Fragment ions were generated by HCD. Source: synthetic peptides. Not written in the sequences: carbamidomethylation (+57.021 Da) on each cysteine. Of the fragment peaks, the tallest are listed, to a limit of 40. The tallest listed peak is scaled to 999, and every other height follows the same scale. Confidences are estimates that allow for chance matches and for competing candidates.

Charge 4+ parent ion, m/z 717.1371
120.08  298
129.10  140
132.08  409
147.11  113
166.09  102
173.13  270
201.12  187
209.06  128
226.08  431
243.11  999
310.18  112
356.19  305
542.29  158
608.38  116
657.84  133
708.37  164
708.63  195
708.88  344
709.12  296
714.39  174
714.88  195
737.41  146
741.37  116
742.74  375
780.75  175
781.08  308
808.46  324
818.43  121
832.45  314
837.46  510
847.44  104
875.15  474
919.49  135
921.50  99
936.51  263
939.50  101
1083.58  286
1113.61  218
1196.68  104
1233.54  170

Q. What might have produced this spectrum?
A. NQLGLNPQSHLPELQLFQAEGKIYK
Estimated probability: 99%

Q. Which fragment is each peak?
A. b2 at 243.11 | y22³⁺ at 837.46 | y23³⁺ at 875.15 | b2-NH3 at 226.08 | y19³⁺ at 742.74 | y7 at 808.46 | y14²⁺ at 832.45 | y20³⁺ iso1 at 781.08 | b3 at 356.19 | immonium F at 120.08 | y9 at 1083.58 | y8 at 936.51 | y19²⁺ at 1113.61 | y20³⁺ at 780.75 | y9²⁺ at 542.29 | y6 at 737.41 | y1-H2O at 129.10 | y8-NH3 at 919.49 | y21³⁺ at 818.43 | y5 at 608.38 | y1 at 147.11 | y2 at 310.18 | b8-H2O at 847.44 | y10 at 1196.68